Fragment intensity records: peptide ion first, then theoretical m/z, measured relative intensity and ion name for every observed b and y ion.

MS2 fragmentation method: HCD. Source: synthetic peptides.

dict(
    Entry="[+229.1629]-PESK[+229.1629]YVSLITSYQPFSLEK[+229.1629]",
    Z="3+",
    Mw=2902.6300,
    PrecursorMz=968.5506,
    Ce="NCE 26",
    data=[(376.2757, 120, "y1"), (475.2814, 120, "y6^2"), (505.3183, 70, "y2"), (539.3107, 40, "y7^2"), (581.8472, 90, "b6^2"), (681.9053, 180, "b8^2"), (705.4344, 100, "y4"), (738.4473, 290, "b9^2"), (788.9712, 240, "b10^2"), (832.4872, 160, "b11^2"), (914.0189, 180, "b12^2"), (949.5556, 669, "y6"), (978.0482, 999, "b13^2"), (1077.6141, 80, "y7"), (1327.7096, 40, "y9"), (1428.7572, 50, "y10")]
)

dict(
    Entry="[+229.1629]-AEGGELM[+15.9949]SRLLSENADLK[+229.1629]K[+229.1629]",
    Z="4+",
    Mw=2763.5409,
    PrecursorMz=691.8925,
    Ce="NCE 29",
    data=[(376.2757, 100, "y1"), (423.8125, 999, "y3^2"), (573.8660, 100, "y6^2"), (673.3354, 200, "b5"), (681.9033, 200, "y8^2"), (698.0782, 200, "y14^3"), (738.4453, 100, "y9^2"), (794.9874, 100, "y10^2"), (959.9725, 400, "b16^2")]
)

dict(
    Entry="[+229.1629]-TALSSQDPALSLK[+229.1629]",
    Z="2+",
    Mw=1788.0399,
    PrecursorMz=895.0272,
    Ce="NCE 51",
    data=[(331.2179, 999, "b1"), (376.2757, 300, "y1"), (402.2550, 889, "b2"), (489.3598, 80, "y2"), (515.3391, 310, "b3"), (576.3918, 80, "y3"), (602.3711, 140, "b4"), (689.4031, 30, "b5"), (817.4617, 20, "b6"), (857.5658, 20, "y6"), (932.4886, 70, "b7")]
)

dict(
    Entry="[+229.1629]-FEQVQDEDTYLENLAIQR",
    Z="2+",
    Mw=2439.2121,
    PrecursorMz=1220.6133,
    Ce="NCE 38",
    data=[(175.1190, 450, "y1"), (303.1775, 150, "y2"), (377.2386, 470, "b1"), (416.2616, 110, "y3"), (487.2987, 130, "y4"), (506.2812, 799, "b2"), (600.3828, 110, "y5"), (634.3398, 999, "b3"), (714.4257, 350, "y6"), (733.4082, 450, "b4"), (843.4683, 130, "y7"), (861.4668, 260, "b5"), (956.5524, 90, "y8"), (976.4937, 450, "b6"), (1105.5364, 100, "b7"), (1119.6157, 90, "y9"), (1321.6110, 110, "b9"), (1335.6903, 90, "y11"), (1464.7329, 130, "y12"), (1484.6743, 60, "b10"), (1579.7599, 70, "y13"), (1707.8184, 60, "y14")]
)

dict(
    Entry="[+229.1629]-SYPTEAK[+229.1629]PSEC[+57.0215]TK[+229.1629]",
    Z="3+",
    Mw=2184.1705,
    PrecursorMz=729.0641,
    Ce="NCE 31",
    data=[(480.2656, 500, "b2"), (618.3555, 999, "b7^2"), (689.8918, 250, "y8^2"), (853.4634, 749, "y11^2"), (950.4814, 500, "y6")]
)

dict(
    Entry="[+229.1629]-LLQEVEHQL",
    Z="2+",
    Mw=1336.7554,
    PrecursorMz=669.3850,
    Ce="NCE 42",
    data=[(132.1019, 40, "y1"), (260.1605, 40, "y2"), (343.2543, 370, "b1"), (397.2194, 80, "y3"), (456.3383, 370, "b2"), (526.2620, 10, "y4"), (539.8083, 80, "b7^2"), (584.3969, 420, "b3"), (603.8376, 10, "b8^2"), (713.4395, 999, "b4"), (812.5079, 420, "b5"), (941.5505, 460, "b6")]
)

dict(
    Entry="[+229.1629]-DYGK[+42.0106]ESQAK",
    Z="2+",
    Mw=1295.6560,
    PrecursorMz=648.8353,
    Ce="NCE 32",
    data=[(147.1128, 549, "y1"), (218.1499, 799, "y2"), (345.1971, 300, "b1"), (346.2085, 170, "y3"), (368.1974, 380, "b4^2"), (432.7187, 460, "b5^2"), (433.2405, 500, "y4"), (476.2347, 270, "b6^2"), (476.7404, 150, "y8^2"), (508.2605, 120, "b2"), (565.2819, 180, "b3"), (575.7825, 270, "b8^2"), (735.3875, 869, "b4"), (864.4301, 999, "b5"), (951.4621, 490, "b6"), (952.4734, 400, "y8"), (1079.5206, 559, "b7"), (1150.5577, 360, "b8")]
)

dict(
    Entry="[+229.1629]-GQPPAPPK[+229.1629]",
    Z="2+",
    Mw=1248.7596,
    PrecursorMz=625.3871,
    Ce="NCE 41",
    data=[(287.1917, 360, "b1"), (376.2757, 619, "y1"), (415.2502, 819, "b2"), (418.2656, 120, "y6^2"), (473.3285, 330, "y2"), (512.3030, 70, "b3"), (570.3813, 999, "y3"), (641.4184, 100, "y4"), (680.3929, 420, "b5"), (738.4711, 120, "y5"), (835.5239, 370, "y6")]
)

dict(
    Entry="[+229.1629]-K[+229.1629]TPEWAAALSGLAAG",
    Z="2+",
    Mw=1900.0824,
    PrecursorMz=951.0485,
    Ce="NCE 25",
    data=[(475.2511, 33, "y6"), (588.3351, 16, "y7"), (621.8660, 65, "b7^2"), (657.3845, 213, "b8^2"), (688.4758, 16, "b2"), (713.9266, 344, "b9^2"), (757.4426, 262, "b10^2"), (785.9533, 426, "b11^2"), (842.4954, 737, "b12^2"), (878.0139, 999, "b13^2"), (913.5325, 540, "b14^2"), (914.5712, 33, "b4"), (1171.6876, 16, "b6"), (1242.7247, 33, "b7"), (1313.7618, 33, "b8"), (1426.8458, 33, "b9")]
)

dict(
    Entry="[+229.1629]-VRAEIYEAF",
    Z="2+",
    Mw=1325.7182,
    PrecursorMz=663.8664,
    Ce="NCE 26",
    data=[(237.1234, 130, "y2"), (343.2133, 70, "b4^2"), (366.1660, 20, "y3"), (399.7554, 30, "b5^2"), (481.2870, 120, "b6^2"), (485.3397, 10, "b2"), (529.2293, 20, "y4"), (545.8083, 819, "b7^2"), (581.3269, 999, "b8^2"), (685.4194, 40, "b4"), (798.5035, 80, "b5"), (961.5668, 130, "b6"), (1090.6094, 290, "b7"), (1161.6465, 130, "b8")]
)

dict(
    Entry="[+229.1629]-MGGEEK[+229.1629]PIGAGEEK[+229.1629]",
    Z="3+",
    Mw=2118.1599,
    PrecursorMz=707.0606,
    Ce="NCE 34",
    data=[(361.2107, 330, "b1"), (376.2757, 310, "y1"), (418.2321, 90, "b2"), (475.2536, 30, "b3"), (505.3183, 270, "y2"), (515.2925, 50, "y8^2"), (545.8020, 999, "b6^2"), (594.3284, 150, "b7^2"), (604.2962, 220, "b4"), (634.3609, 40, "y3"), (650.8704, 629, "b8^2"), (679.3812, 380, "b9^2"), (691.3824, 410, "y4"), (693.9215, 440, "y9^2"), (714.8997, 390, "b10^2"), (733.3388, 300, "b5"), (743.4104, 40, "b11^2"), (758.4427, 170, "y10^2"), (762.4195, 170, "y5"), (807.9317, 240, "b12^2"), (819.4410, 779, "y6"), (822.9641, 30, "y11^2"), (851.4748, 140, "y12^2"), (872.4530, 300, "b13^2"), (879.9855, 619, "y13^2"), (932.5250, 120, "y7"), (1029.5778, 699, "y8"), (1090.5967, 130, "b6")]
)

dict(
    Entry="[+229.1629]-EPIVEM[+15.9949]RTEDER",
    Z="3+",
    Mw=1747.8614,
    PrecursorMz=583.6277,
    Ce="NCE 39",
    data=[(175.1190, 210, "y1"), (304.1616, 999, "y2"), (359.2128, 210, "b1"), (403.1936, 20, "y6^2"), (419.1885, 20, "y3"), (456.2656, 30, "b2"), (476.7113, 20, "y7^2"), (548.2311, 10, "y4"), (569.3496, 70, "b3"), (649.2787, 20, "y5"), (668.4180, 40, "b4"), (723.3608, 40, "b10^2"), (797.4606, 40, "b5")]
)

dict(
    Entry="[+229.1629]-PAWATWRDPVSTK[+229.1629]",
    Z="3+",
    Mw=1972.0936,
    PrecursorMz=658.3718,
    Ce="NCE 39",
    data=[(376.2757, 999, "y1"), (380.7419, 40, "y5^2"), (398.2601, 320, "b2"), (477.3234, 250, "y2"), (516.3060, 60, "y7^2"), (549.8060, 190, "b7^2"), (564.3555, 689, "y3"), (584.3394, 260, "b3"), (607.3194, 779, "b8^2"), (655.3765, 320, "b4"), (659.8694, 60, "y9^2"), (663.4238, 150, "y4"), (695.3880, 110, "y10^2"), (756.4242, 350, "b5"), (760.4766, 979, "y5"), (788.4277, 110, "y11^2"), (823.9462, 90, "y12^2"), (875.5035, 160, "y6"), (942.5035, 50, "b6")]
)